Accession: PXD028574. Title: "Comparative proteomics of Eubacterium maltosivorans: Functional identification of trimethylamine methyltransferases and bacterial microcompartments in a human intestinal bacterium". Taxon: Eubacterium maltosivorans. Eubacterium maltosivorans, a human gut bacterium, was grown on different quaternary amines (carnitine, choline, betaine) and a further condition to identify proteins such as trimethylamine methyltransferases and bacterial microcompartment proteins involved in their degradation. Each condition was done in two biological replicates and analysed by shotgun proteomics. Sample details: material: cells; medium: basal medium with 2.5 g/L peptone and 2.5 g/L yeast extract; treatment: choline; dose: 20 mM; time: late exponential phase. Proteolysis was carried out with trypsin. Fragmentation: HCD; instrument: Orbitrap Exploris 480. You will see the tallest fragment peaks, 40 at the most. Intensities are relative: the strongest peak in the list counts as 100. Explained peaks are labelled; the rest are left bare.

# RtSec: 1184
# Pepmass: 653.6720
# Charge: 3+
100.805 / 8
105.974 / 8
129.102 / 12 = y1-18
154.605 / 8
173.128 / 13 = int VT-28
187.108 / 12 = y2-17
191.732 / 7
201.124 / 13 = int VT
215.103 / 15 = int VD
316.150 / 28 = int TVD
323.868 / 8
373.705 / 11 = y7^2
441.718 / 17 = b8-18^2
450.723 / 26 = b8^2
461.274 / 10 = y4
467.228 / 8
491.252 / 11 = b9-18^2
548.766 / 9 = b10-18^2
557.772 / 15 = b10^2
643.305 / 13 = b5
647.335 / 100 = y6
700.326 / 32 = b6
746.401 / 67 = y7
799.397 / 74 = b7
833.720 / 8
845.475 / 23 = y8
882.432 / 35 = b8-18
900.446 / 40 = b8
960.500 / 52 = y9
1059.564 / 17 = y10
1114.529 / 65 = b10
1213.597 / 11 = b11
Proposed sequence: LREEDGVTVDVVGEEKGK (confidence 99%)
PTMs: none
Formula: C82H139N23O32
Theoretical neutral mass: 1957.9956 Da
Precursor error: -0.8 ppm
Explained intensity: 93%
Bond coverage: 9 of 17
Source protein: Type 1 glutamine amidotransferase (CPZ25_011030, A0A4P9C8I1)
Position in protein: 25-42
Protein's organism: Eubacterium maltosivorans